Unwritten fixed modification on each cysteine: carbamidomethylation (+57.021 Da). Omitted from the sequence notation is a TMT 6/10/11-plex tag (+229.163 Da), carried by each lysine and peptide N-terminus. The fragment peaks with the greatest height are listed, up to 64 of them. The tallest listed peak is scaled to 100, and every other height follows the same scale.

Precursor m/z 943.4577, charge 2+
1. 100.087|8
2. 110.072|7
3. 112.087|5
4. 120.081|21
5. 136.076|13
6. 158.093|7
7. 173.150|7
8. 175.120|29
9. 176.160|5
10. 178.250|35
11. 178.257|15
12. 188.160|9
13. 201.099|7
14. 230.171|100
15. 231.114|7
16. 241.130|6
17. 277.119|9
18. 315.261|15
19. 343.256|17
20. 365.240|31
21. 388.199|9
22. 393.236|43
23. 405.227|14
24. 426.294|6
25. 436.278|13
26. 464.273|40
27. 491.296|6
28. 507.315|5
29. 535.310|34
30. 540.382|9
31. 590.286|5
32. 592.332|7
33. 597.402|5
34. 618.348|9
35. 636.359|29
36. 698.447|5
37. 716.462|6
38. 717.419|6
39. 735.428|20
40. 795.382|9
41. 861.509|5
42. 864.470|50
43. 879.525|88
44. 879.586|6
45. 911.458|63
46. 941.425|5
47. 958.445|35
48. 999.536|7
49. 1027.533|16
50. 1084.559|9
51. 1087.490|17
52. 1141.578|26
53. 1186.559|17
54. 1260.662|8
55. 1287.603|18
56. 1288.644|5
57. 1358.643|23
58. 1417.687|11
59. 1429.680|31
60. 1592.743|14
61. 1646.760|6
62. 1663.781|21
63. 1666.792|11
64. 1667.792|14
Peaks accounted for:
175.120: y1 +R
393.236: b1 +Y
464.273: b2 +A
535.310: b3 +A
636.359: b4 +T
735.428: b5 +V
864.470: b6 +E
1027.533: b7 +Y
1084.559: b8 +G
1141.578: b9 +G
1288.644: b10 +F
1417.687: b11 +E
158.093: y1-NH3
405.227: y3-CH4SO
795.382: y7-CH4SO
958.445: y8-CH4SO
1087.490: y9-CH4SO
1186.559: y10-CH4SO
1287.603: y11-CH4SO
1358.643: y12-CH4SO
1429.680: y13-CH4SO
618.348: b4-H2O
717.419: b5-H2O
365.240: a1
436.278: a2
507.315: a3
999.536: a7
911.458: prec-CH4SO²⁺
112.087: immonium R-NH3
120.081: immonium F
136.076: immonium Y
230.171: whole tag
ID: YAATVEYGGFEFM(ox)R
P(correct): 99%
Modified residues: oxidation on M13
Explained intensity: 66%
Bond coverage: 12 of 13
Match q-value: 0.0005
Species: Desulfitobacterium hafniense
Precursor neutral mass: 1884.901 Da
Residues whose order the peaks leave open: F12-M13

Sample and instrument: Sample source (organism): Desulfitobacterium hafniense DCB-2. Protease for the digest: trypsin. MS2 spectra: HCD, acquired on Orbitrap Fusion Lumos.